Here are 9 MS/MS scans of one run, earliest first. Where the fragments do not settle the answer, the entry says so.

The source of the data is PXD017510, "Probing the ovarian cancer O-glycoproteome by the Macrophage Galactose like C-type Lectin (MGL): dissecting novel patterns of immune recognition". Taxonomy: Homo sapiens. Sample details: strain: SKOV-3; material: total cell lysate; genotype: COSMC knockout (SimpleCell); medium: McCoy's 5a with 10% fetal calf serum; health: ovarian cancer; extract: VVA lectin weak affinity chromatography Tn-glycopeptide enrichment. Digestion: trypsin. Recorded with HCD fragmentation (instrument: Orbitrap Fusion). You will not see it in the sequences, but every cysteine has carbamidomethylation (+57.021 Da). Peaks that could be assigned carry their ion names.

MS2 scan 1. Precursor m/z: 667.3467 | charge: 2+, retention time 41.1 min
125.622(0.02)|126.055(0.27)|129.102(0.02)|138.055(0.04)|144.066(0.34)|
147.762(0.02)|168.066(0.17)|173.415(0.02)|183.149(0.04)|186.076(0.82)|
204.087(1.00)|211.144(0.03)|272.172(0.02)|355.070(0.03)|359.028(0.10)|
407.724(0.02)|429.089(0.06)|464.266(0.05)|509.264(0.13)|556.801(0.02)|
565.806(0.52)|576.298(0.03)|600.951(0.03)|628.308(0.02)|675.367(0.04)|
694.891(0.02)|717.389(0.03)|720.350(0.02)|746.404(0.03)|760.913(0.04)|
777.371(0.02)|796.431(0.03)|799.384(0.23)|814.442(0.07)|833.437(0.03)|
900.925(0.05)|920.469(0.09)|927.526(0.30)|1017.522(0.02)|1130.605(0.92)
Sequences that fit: no peptide assigned

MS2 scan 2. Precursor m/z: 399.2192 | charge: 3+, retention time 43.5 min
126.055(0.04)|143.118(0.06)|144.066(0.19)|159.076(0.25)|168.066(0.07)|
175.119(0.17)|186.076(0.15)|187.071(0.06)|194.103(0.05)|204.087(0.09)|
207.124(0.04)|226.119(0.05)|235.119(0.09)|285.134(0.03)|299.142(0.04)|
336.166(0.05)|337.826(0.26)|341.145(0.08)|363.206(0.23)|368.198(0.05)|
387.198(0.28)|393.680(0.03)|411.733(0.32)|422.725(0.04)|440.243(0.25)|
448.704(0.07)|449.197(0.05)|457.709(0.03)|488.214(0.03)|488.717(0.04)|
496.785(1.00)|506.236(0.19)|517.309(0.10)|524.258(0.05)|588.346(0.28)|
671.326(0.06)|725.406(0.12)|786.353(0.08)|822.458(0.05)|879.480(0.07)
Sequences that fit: unknown

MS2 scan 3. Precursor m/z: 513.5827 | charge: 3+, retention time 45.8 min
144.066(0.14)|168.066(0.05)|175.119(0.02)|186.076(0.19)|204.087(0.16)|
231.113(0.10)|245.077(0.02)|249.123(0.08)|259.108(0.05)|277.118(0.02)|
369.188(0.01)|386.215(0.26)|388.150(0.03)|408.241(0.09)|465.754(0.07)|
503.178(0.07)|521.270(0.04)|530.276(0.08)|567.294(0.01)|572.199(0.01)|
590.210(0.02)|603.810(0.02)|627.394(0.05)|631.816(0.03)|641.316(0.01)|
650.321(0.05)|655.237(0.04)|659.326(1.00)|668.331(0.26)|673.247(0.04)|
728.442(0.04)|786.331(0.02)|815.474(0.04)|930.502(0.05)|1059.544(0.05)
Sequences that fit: unassigned

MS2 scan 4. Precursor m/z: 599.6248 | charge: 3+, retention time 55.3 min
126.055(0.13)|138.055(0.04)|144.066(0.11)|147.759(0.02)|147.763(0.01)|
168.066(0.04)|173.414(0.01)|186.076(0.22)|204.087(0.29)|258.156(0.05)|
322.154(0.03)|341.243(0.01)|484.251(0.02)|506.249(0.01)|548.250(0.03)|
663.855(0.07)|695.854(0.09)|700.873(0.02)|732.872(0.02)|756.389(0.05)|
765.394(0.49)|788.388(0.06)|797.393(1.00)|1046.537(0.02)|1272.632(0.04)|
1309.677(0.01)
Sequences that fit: unknown

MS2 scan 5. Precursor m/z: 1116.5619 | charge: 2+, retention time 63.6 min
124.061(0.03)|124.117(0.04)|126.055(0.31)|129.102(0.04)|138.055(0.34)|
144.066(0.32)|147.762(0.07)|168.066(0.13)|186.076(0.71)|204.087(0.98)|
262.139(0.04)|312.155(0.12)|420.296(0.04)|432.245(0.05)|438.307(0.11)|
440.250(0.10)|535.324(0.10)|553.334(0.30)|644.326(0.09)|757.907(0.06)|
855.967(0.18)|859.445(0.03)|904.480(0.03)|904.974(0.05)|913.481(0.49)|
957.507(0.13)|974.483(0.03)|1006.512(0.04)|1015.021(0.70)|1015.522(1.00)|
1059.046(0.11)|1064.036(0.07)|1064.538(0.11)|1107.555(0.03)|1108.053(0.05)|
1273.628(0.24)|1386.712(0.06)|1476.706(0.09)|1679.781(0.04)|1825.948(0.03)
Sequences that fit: no peptide assigned

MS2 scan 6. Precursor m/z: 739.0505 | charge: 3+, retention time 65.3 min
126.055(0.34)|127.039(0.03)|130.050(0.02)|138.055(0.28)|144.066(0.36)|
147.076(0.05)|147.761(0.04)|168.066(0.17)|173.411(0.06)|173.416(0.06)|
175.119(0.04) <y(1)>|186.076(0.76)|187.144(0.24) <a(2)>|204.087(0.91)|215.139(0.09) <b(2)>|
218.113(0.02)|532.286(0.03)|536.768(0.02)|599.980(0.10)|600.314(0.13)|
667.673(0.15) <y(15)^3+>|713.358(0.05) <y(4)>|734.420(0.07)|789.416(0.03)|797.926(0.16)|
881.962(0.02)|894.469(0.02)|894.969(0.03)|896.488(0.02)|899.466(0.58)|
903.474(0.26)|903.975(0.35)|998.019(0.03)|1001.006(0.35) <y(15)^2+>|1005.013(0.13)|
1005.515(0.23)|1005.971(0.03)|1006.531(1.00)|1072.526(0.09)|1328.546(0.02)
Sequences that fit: {"TLPAT[HexNAc]SRPSAGFLPT[HexNAc]HR": "very low", "TLPATSRPS[HexNAc]AGFLPT[HexNAc]HR": "very low", "TLPATS[HexNAc]RPSAGFLPT[HexNAc]HR": "very low"}
Same sequence; the site is what is uncertain.

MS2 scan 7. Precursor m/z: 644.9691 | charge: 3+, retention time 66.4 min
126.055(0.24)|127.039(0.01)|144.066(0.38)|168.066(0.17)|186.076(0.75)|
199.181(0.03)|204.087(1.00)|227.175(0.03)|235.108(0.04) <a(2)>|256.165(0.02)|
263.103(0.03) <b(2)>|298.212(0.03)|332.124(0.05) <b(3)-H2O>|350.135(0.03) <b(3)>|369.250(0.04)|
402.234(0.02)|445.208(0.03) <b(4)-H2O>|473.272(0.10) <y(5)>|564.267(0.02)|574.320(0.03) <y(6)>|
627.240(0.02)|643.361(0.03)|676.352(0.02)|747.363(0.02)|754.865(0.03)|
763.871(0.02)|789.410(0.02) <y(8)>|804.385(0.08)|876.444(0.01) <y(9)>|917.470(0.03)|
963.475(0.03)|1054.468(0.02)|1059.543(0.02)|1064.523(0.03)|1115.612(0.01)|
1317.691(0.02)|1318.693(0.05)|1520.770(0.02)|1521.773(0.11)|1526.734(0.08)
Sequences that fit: {"DFSLT[HexNAc]S[HexNAc]SSQTPGATK": "very low", "DFSLTS[HexNAc]S[HexNAc]SQTPGATK": "very low"}
Same sequence; the site is what is uncertain.

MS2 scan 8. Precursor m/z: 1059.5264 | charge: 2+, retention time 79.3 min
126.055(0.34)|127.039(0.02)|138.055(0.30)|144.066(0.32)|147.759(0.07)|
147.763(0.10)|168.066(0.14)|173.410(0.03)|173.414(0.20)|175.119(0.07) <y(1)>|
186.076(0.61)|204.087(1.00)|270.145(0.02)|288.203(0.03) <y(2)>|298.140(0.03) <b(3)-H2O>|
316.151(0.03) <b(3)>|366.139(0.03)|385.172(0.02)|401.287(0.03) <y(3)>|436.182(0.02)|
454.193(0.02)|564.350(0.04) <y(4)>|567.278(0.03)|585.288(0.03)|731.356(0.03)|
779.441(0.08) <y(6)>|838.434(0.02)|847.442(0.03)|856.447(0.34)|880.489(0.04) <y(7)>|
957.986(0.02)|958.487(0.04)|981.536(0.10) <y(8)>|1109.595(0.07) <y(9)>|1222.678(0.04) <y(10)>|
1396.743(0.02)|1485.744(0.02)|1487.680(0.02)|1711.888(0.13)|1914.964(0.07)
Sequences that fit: {"ESVS[HexNAc]S[HexNAc]LQTTSQYLIR": "low"}

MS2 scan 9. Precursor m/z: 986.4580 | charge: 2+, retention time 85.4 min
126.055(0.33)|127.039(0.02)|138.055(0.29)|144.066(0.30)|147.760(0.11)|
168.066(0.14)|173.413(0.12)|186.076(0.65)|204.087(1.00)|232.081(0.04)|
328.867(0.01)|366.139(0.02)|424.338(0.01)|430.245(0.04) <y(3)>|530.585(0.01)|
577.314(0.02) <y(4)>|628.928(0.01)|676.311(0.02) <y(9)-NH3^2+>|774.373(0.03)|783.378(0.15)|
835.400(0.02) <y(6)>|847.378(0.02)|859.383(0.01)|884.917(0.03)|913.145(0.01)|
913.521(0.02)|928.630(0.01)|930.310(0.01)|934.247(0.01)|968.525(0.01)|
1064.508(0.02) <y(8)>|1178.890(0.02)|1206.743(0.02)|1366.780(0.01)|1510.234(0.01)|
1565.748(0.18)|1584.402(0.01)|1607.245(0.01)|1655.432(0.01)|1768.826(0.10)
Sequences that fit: {"IT[HexNAc]EGT[HexNAc]TQEEFPWK": "very low"}